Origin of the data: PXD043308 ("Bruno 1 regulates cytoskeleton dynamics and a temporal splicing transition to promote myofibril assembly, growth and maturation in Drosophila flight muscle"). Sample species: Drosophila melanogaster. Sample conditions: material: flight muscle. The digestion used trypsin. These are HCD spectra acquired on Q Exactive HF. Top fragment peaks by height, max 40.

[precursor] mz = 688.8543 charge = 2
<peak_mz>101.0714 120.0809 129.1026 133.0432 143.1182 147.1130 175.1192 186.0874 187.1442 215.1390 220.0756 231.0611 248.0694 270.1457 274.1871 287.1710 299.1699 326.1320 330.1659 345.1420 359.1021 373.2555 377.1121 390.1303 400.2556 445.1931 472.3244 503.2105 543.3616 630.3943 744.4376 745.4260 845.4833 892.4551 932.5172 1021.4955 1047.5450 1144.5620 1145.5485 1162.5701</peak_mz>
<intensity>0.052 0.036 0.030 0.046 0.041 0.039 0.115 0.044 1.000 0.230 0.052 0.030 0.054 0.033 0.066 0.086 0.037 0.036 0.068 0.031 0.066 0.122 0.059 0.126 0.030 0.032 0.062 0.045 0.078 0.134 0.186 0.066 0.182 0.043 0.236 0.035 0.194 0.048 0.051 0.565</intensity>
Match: TLDDSTNSAVVVR [99%]
PTMs: none | Molecular formula: C56H97N17O23 | Precursor error: -0.2 ppm | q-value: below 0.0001 | Source protein: Dystroglycan 1 (Dg, A0A0C4DHF6) | Precursor neutral mass: 1375.694 Da | Order not shown by the fragments: T1-L2
Assigned peaks: 175.12 (y1 +R) | 274.19 (y2 +V) | 373.26 (y3 +V) | 472.32 (y4 +V) | 543.36 (y5 +A) | 630.39 (y6 +S) | 744.44 (y7 +N) | 845.48 (y8 +T) | 932.52 (y9 +S) | 1047.55 (y10 +D) | 1162.57 (y11 +D) | 215.14 (b2 +TL) | 330.17 (b3 +D) | 445.19 (b4 +D) | 1144.56 (y11-H2O) | 1145.55 (y11-NH3) | 187.14 (a2) | 231.06 (internal DD)